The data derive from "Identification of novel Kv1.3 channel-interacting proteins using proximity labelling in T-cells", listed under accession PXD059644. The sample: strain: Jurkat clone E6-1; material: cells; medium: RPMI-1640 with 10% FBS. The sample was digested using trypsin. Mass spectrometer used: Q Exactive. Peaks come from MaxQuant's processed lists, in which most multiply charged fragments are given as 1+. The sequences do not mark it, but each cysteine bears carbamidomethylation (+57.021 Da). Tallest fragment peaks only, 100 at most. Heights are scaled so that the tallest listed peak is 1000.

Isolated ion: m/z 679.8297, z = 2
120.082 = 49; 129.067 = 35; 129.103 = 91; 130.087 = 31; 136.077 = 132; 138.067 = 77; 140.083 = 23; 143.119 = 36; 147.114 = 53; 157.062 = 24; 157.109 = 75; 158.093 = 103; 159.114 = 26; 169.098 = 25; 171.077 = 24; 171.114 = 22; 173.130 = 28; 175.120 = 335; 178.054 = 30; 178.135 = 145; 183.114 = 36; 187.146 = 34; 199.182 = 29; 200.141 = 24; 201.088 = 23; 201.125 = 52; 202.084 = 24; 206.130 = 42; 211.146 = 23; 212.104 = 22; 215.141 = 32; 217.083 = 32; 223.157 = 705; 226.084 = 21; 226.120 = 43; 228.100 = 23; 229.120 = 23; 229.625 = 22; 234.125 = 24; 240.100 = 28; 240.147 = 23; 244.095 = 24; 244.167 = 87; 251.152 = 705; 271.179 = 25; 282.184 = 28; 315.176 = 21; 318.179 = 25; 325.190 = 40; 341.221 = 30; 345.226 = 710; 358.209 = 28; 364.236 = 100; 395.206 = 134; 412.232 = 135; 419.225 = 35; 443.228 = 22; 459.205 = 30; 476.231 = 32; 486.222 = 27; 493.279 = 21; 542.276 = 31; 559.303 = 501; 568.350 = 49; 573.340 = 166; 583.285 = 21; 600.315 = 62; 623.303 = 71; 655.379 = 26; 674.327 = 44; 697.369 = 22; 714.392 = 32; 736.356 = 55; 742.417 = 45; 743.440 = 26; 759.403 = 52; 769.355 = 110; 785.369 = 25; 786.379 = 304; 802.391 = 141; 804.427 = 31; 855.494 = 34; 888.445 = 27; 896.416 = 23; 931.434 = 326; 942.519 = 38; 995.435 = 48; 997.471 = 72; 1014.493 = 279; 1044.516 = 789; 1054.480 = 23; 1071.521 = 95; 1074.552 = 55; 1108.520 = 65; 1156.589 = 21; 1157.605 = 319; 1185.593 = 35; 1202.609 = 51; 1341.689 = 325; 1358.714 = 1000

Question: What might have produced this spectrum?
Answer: HLIEQDFPGM[Oxidation]R (very likely, 95%)

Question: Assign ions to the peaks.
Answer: 120.08 is immonium F | 157.11 is y1-H2O | 158.09 is y1-NH3 | 175.12 is y1 | 223.16 is a2 | 251.15 is b2 | 364.24 is b3 | 412.23 is y4-CH4SO | 459.21 is y4-NH3 | 476.23 is y4 | 486.22 is int(IEQD) | 493.28 is b4 | 559.30 is y5-CH4SO | 623.30 is y5 | 674.33 is y6-CH4SO | 736.36 is b6 | 802.39 is y7-CH4SO | 931.43 is y8-CH4SO | 995.44 is y8 | 1044.52 is y9-CH4SO | 1108.52 is y9 | 1157.61 is y10-CH4SO

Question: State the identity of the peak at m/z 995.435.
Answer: That peak, m/z 995.435, is y8: the last 8 residues (EQDFPGMR), charge 1+.

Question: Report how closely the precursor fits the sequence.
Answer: Referenced to the computed m/z of 679.8297, the error is 0.0 ppm.

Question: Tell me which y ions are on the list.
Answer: y1, y4, y5, y8 and y9.